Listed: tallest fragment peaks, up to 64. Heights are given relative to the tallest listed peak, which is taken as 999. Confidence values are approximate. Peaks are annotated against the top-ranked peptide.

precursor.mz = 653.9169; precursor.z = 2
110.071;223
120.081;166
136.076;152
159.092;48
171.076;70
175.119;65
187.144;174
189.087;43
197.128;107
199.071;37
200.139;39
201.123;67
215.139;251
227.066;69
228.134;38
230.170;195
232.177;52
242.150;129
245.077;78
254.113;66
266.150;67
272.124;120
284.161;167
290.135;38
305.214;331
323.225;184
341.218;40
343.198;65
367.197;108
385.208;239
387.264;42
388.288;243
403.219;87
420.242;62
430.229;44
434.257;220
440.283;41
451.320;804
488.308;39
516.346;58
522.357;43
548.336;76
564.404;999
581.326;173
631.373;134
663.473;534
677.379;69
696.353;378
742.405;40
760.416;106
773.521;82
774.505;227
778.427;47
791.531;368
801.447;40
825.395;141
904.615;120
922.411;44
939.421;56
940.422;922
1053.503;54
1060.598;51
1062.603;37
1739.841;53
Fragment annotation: 451.320 is y1, 564.404 is y2, 663.473 is y3, 791.531 is y4, 904.615 is y5, 215.139 is b2, 403.219 is b4, 773.521 is y4-H2O, 774.505 is y4-NH3, 197.128 is b2-H2O, 284.161 is b3-H2O, 385.208 is b4-H2O, 187.144 is a2, 171.076 is internal TS-H2O, 189.087 is internal TS, 200.139 is internal QV-CO, 228.134 is internal QV, 242.150 is internal LQ, 272.124 is internal TST-H2O, 290.135 is internal TST, 341.218 is internal LQV, 343.198 is internal TLQ, 430.229 is internal STLQ, 305.214 is cleaved tag
Match: ITSTLQVLK(tmtpro) - 0.99
PTMs: a TMTpro tag on K9
Calculated monoisotopic mass: 1305.8192 Da
Matched intensity: 52%
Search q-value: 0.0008
Taxon: Rattus norvegicus
Measured neutral mass: 1305.819 Da

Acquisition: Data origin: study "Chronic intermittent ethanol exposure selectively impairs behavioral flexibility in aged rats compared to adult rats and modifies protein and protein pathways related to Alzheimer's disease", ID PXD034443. The sample under study is from Rattus norvegicus. Recorded for this sample: material: hippocampus; time: young adult (8 weeks old at start); tmt mix: ethanol gavage and water gavage rats; fraction: 9. Proteolytic enzyme: trypsin. Spectra were acquired on Q Exactive HF.